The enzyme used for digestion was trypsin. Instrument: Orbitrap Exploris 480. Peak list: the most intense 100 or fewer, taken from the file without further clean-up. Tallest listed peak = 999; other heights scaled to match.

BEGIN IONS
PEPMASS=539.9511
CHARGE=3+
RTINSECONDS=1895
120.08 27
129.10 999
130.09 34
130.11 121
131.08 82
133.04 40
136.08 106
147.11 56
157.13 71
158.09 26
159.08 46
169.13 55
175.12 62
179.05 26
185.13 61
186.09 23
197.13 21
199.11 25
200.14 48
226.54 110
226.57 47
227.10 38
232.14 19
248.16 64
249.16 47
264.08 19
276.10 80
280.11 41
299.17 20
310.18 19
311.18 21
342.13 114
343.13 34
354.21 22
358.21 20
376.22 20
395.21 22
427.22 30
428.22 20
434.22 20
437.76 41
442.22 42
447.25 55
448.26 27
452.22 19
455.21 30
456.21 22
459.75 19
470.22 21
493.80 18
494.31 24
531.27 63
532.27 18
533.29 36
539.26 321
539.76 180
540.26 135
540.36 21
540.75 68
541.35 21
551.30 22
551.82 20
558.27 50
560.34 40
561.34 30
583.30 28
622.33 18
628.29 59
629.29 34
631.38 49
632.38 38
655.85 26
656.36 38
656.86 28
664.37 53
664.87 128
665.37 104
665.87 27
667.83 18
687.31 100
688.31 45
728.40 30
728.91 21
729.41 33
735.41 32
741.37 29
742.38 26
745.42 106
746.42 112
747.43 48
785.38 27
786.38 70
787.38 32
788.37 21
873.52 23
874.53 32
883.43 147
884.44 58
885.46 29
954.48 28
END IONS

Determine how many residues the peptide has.
Number of residues: 14.

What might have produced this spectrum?
LAVKDHAPVEYYGR, probability 99%

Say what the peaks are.
883.43 y7, 540.26 y4-H2O, 136.08 imm. Y, 687.31 y5, 157.13 a2, 786.38 y6, 175.12 y1, 185.13 b2, 884.44 y7 M+1, 558.27 y4, 688.31 y5 M+1, 442.22 y7++, 787.38 y6 M+1, 735.41 b7, 158.09 y1-NH3, 395.21 y3, 232.14 y2, 667.83 y11++
Apparently also in the isolation window: SAKPEDIKNALAQTK, 3+, precursor 538.63. Ions: 147.11 y1, 159.08 b2, 248.16 y2, 376.22 y3, 447.25 y4, 560.34 y5, 628.29 b6, 741.37 b7, 745.42 y7, 873.52 y8